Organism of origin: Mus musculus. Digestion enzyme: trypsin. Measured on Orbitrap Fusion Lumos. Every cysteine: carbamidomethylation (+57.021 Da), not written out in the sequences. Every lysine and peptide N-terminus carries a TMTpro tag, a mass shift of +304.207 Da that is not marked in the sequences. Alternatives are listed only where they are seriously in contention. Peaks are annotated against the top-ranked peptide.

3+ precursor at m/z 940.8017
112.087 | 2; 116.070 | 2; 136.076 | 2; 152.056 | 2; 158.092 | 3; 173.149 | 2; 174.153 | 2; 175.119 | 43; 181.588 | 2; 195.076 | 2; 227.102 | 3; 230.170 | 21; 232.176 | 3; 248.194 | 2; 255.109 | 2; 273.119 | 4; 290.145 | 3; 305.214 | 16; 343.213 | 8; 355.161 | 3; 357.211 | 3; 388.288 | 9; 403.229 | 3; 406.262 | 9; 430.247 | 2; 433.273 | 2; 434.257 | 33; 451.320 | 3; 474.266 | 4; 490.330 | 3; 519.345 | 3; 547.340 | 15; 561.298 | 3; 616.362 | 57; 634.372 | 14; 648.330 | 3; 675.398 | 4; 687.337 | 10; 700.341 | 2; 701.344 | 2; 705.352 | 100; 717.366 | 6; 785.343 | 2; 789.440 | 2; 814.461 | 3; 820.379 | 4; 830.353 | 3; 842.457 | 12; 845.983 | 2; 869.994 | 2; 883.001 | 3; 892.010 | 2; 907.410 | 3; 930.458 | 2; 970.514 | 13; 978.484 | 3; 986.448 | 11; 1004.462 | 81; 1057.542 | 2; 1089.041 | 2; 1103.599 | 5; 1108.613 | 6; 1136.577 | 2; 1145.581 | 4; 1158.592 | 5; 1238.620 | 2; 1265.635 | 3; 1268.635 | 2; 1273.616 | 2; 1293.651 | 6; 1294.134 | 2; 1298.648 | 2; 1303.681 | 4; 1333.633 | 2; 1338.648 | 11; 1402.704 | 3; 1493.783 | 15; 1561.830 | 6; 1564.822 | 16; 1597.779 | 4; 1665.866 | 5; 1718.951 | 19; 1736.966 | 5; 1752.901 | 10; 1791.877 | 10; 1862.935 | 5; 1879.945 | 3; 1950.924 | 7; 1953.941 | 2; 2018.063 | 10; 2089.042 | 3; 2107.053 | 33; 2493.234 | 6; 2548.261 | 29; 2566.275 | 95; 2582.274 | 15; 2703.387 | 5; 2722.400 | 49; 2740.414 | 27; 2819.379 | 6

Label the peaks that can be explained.
y1+ +R at 175.119, y2+ +D at 290.145, y3+ +L at 403.229, y4+ +A at 474.266, y5+ +S at 561.298, y6+ +S at 648.330, y7+ +G at 705.352, y8+ +D at 820.379, y9+ +S at 907.410, y10+ +P at 1004.462, y12+ +GK at 1493.783, y13+ +A at 1564.822, y14+ +T at 1665.866, y15+ +S at 1752.901, y18+ +PEQ at 2107.053, b1+ +E at 434.257, b2+ +L at 547.340, y1-NH3+ at 158.092, y2-NH3+ at 273.119, y7-H2O+ at 687.337, y10-H2O+ at 986.448, y16-H2O+ at 1862.935, y18-H2O+ at 2089.042, b3-H3PO4+ at 616.362, b5-H3PO4+ at 842.457, b6-H3PO4+ at 970.514, b7-H3PO4+ at 1057.542, b8-H3PO4+ at 1158.592, b11-H3PO4+ at 1718.951, b14-H3PO4+ at 2018.063, a1+ at 406.262, a2+ at 519.345, PE internal at 227.102, PEQ internal at 355.161, GK internal at 490.330, imm. R-NH3 at 112.087, tag ion at 305.214

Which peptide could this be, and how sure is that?
ELS[Phospho]PEQSTAGKPSDGSSALDR
Confidence: near certain, 99%
Close rivals: n/a

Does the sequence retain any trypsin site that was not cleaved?
No missed cleavages.

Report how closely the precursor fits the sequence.
m/z calculated: 940.8018. Resulting error: -0.1 ppm.

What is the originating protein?
Guanine nucleotide-binding protein-like 3 (Gnl3, Q8CI11), residues 503 to 523.

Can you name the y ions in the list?
y1, y2, y3, y4, y5, y6, y7, y8, y9, y10, y12, y13, y14, y15 and y18.